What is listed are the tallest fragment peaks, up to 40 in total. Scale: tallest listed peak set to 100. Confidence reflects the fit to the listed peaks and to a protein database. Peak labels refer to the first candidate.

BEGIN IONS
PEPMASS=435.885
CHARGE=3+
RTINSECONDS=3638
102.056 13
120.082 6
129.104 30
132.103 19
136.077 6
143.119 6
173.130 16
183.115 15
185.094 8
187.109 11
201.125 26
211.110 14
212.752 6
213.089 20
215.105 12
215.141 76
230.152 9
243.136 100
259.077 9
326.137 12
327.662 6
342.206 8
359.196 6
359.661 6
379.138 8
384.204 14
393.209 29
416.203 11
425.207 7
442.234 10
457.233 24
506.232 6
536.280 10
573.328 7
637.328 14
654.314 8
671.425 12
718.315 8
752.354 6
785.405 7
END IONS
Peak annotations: 132.103 -> y1 +L, 536.280 -> y4 +KEM[Oxidation], 637.328 -> y5 +T, 752.354 -> y6 +D, 425.207 -> y7^2+ +P, 243.136 -> b2 +IE, 342.206 -> b3 +V, 457.233 -> b4 +D, 573.328 -> y5-CH4SO, 785.405 -> y7-CH4SO, 393.209 -> y7-CH4SO^2+, 416.203 -> y7-H2O^2+, 215.141 -> a2, 185.094 -> internal DP-CO, 187.109 -> internal VD-CO, 213.089 -> internal DP, 215.105 -> internal VD, 230.152 -> internal TK, 359.196 -> internal TKE, 442.234 -> internal PDTK, 506.232 -> internal TKEM[Oxidation], 718.315 -> internal PDTKEM[Oxidation], 102.056 -> E immonium
Best candidate: IEVDPDTKEM[Oxidation]L
Probability: 99%
Elemental formula: C55H92N12O22S
Monoisotopic mass: 1304.6170 Da
Matched intensity: 68%
Cleavages seen: 7 of 10
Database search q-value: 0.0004
Organism: Homo sapiens
Neutral mass: 1304.633 Da

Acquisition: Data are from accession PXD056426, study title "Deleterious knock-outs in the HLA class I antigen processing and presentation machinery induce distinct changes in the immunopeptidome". Species: Homo sapiens. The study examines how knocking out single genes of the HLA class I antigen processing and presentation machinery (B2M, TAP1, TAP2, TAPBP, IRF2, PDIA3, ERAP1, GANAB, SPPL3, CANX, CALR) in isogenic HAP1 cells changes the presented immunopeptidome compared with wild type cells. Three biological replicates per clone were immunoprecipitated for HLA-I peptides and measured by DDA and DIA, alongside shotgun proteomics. Experimental condition: strain: HAP1; material: cultured cells; extract: HLA class I immunopeptides (W6/32 immunoprecipitation). The peptides were analyzed without enzymatic digestion. Instrument: Q Exactive HF, HCD.